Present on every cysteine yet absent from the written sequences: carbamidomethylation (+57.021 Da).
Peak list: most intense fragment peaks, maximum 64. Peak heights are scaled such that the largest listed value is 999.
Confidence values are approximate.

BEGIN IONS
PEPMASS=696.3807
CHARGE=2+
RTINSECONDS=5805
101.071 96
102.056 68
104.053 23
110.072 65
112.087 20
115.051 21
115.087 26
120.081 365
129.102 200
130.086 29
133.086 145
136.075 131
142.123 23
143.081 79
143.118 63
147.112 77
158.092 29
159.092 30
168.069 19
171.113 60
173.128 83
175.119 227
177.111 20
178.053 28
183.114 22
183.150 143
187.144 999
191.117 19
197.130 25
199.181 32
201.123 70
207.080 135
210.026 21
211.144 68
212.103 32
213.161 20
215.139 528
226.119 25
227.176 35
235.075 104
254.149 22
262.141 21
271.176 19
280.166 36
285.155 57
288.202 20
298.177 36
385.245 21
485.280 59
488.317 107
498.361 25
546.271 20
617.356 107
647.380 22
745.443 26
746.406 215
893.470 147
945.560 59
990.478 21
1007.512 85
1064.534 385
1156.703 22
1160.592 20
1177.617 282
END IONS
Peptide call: TLLGNFEESLLR [very high]
PTMs: none; Formula: C62H102N16O20; Theoretical neutral mass: 1390.7456 Da; Explained intensity: 68%; Bond coverage: 9 of 11; Organism: Homo sapiens; Precursor neutral mass: 1390.747 Da
Assignments:
mz,ion
102.06,immonium E
112.09,immonium R-NH3
120.08,immonium F
143.12,internal LG-CO
158.09,y1-NH3
171.11,internal LG
173.13,internal SL-CO
175.12,y1
183.11,internal SL-H2O
187.14,a2
197.13,b2-H2O
199.18,internal LL-CO
201.12,internal SL
215.14,b2
227.18,internal LL
271.18,y2-NH3
285.16,internal LGN
288.20,y2
385.25,b4
488.32,y4
617.36,y5
746.41,y6
893.47,y7
990.48,y8-NH3
1007.51,y8
1064.53,y9
1160.59,y10-NH3
1177.62,y10

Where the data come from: Sample species: Homo sapiens. The digestion used trypsin. Fragmentation was carried out by HCD.